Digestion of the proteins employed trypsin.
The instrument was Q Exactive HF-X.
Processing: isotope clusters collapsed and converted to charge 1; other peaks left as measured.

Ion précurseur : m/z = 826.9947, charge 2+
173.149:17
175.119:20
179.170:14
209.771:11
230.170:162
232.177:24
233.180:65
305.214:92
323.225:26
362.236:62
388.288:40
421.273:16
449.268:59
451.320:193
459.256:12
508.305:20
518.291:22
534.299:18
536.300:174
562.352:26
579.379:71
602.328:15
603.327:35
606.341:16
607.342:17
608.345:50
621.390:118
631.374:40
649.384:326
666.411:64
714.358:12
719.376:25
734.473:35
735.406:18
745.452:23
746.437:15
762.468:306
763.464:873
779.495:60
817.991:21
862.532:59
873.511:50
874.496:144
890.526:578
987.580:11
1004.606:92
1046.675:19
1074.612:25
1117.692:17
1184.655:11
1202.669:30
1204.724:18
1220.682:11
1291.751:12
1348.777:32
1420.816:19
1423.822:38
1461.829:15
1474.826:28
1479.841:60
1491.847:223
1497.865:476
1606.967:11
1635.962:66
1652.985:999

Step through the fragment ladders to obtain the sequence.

From precursor m/z 826.9947 and charge 2+, the neutral mass comes to 1651.975 Da.

The y ladder begins at 19.018 (water plus a proton) and is read from the C-terminus:
y1 451.320: +432.302 = K(+304.21)
y2 579.379: +128.059 = Q
y3 666.411: +87.032 = S
y4 763.464: +97.053 = P
y6 1004.606: +241.142 = a mass that would fit L/I + Q
y7 1117.692: +113.086 = L/I
y8 1204.724: +87.032 = S
y9 1291.751: +87.027 = S
From the end of the y ladder to the whole peptide (MH+): 361.23 = G with the terminal +304.21

Series: b; read from: N-terminus; start: a proton (1.007):
b1 362.236: +361.229 = G with the terminal +304.21
b2 449.268: +87.032 = S
b3 536.300: +87.032 = S
b4 649.384: +113.084 = L/I
b5 762.468: +113.084 = L/I
b6 890.526: +128.058 = Q
b7 987.580: +97.054 = P
b8 1074.612: +87.032 = S
b9 1202.669: +128.057 = Q
Last b -> MH+ - H2O (whole peptide): 432.30 = K(+304.21)

The peptide in the match is (tmtpro)-GSSIIQPSQK(tmtpro), at 1651.975 Da by calculation. The steps do not tell L from I, so the letters chosen there are not shown by the ladders.

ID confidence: 0.99
Matched peaks:
1652.985 → precursor+
763.464 → y4+
890.526 → b6+
649.384 → b4+
762.468 → b5+
451.320 → y1+
536.300 → b3+
874.496 → y5-NH3+
621.390 → a4+
305.214 → cleaved tag
1004.606 → y6+
579.379 → y2+
666.411 → y3+
362.236 → b1+
449.268 → b2+
862.532 → a6+
631.374 → b4-H2O+
734.473 → a5+
1202.669 → b9+
562.352 → y2-NH3+
1074.612 → b8+
745.452 → y4-H2O+
518.291 → b3-H2O+
817.991 → precursor-H2O++
508.305 → a3+
1204.724 → y8+
1117.692 → y7+
421.273 → a2+
746.437 → y4-NH3+
1291.751 → y9+
1184.655 → b9-H2O+
987.580 → b7+